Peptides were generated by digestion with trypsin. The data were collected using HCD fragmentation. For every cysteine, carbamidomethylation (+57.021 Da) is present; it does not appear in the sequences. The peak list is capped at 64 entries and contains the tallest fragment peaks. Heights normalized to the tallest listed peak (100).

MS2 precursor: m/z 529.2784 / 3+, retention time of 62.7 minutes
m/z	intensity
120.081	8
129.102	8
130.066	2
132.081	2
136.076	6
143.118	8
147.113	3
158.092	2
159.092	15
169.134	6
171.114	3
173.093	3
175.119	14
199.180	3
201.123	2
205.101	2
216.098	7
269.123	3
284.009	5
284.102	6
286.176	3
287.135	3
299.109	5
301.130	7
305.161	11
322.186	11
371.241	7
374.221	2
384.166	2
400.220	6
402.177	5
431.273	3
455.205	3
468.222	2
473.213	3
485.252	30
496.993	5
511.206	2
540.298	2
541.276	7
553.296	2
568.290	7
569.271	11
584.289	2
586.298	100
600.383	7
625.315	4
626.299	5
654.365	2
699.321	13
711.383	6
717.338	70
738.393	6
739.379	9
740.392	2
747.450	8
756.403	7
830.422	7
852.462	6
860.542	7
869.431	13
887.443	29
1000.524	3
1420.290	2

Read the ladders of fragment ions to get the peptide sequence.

Precursor: m/z 529.2784; charge: 3+; neutral mass: 1584.813 Da.

For the y series, read from the C-terminus and start from water plus a proton (19.018):
y1 175.119: +156.101 = R
y2 322.186: +147.067 = F
y3 485.252: +163.066 = Y
y5 717.338: +232.086 = a mass that would fit M + T
y6 830.422: +113.084 = L/I
y7 887.443: +57.021 = G
MH+ exceeds the last y ion by 698.38, corresponding to an open gap

Here is the b series, read from the N-terminus and starting from a proton (1.007):
b2 301.130: +300.123 = a mass that would fit H + Y, or N + W
b3 402.177: +101.047 = T
b4 473.213: +71.036 = A
b5 586.298: +113.085 = L/I
b7 756.403: +170.105 = a mass that would fit A + V, or G + L/I
b9 1000.524: +244.121 = a mass that would fit F + P, or L/I + M

Given the precursor mass, the b ion at 586.298 and the y ion at 887.443 break bonds that are 113.09 apart: L/I
Given the precursor mass, the b ion at 1000.524 and the y ion at 717.338 break bonds that are 131.03 apart: M
Given the precursor mass, the b ion at 1000.524 and the y ion at 485.252 break bonds that are 101.05 apart: T

What the steps support is <300.123>TALLGLMTYFR; they leave the rest open. Leu and Ile weigh the same, so both are written L.

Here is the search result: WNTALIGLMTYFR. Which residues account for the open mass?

WN weighs 300.122, for the gap of 300.123.
The peptide's calculated mass is 1584.812 Da.

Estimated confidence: near certain
Peak assignments:
120.081	F immonium
136.076	Y immonium
143.118	int. IG-CO
158.092	y1-NH3+
159.092	W immonium
171.114	int. IG
173.093	int. TA
175.119	y1+
216.098	int. NT
269.123	int. NTA-H2O
284.102	b2-NH3+
286.176	int. TAL
287.135	int. NTA
301.130	b2+
305.161	y2-NH3+
322.186	y2+
384.166	b3-H2O+
400.220	int. NTAL
402.177	b3+
455.205	b4-H2O+
468.222	y3-NH3+
473.213	b4+
485.252	y3+
568.290	b5-H2O+
569.271	b5-NH3+
586.298	b5+
699.321	y5-H2O+
717.338	y5+
738.393	b7-H2O+
739.379	b7-NH3+
756.403	b7+
830.422	y6+
852.462	b8-NH3+
869.431	y7-H2O+
887.443	y7+
1000.524	b9+